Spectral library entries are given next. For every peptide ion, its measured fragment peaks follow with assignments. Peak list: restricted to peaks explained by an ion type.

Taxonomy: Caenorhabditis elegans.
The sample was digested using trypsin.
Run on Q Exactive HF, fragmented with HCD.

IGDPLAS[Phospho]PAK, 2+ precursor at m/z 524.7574
84.08 = 42 = imm(K-NH3)
86.10 = 999 = imm(L/I)
129.10 = 53 = y1-H2O
130.09 = 11 = y1-NH3
143.12 = 49 = a2
147.11 = 44 = y1
171.11 = 103 = b2
183.15 = 41 = internal PL-CO
185.09 = 14 = internal DP-CO
211.14 = 16 = internal PL
213.09 = 13 = internal DP
286.14 = 121 = b3
315.20 = 66 = y3
333.20 = 60 = y7-H3PO4++
382.19 = 85 = y7++
384.22 = 41 = y4-H3PO4
455.26 = 81 = y5-H3PO4
482.20 = 18 = y4
553.24 = 38 = y5
568.34 = 35 = y6-H3PO4
665.40 = 208 = y7-H3PO4
763.37 = 137 = y7
780.42 = 17 = y8-H3PO4
837.45 = 96 = y9-H3PO4
878.40 = 15 = y8
935.43 = 73 = y9
Probability correct: 0.99

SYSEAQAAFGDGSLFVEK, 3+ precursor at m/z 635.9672
136.08 = 228 = imm(Y)
147.11 = 243 = y1
200.10 = 143 = internal AQ
205.10 = 116 = internal FG
217.08 = 150 = internal SE
223.11 = 999 = a2
233.09 = 57 = b2-H2O
251.10 = 190 = b2
258.14 = 208 = y2-H2O
271.14 = 107 = internal AQA
276.16 = 149 = y2
288.12 = 145 = internal SEA
320.12 = 139 = b3-H2O
375.22 = 144 = y3
416.18 = 87 = internal SEAQ
520.20 = 109 = b5-H2O
522.29 = 267 = y4
538.21 = 127 = b5
666.27 = 100 = b6
719.30 = 111 = b7-H2O
737.31 = 114 = b7
779.43 = 256 = y7
790.34 = 50 = b8-H2O
894.45 = 195 = y8
933.47 = 55 = y9-H2O
951.48 = 589 = y9
1098.54 = 203 = y10
Probability correct: 0.99

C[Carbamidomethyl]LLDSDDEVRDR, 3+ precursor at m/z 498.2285
133.04 = 130 = a1
175.12 = 442 = y1
246.13 = 999 = a2
273.16 = 100 = y4++
274.12 = 94 = b2
337.68 = 146 = y5++
395.20 = 115 = y6++
496.23 = 633 = y8++
553.74 = 245 = y9++
610.28 = 708 = y10++
666.83 = 94 = y11++
Probability correct: 0.99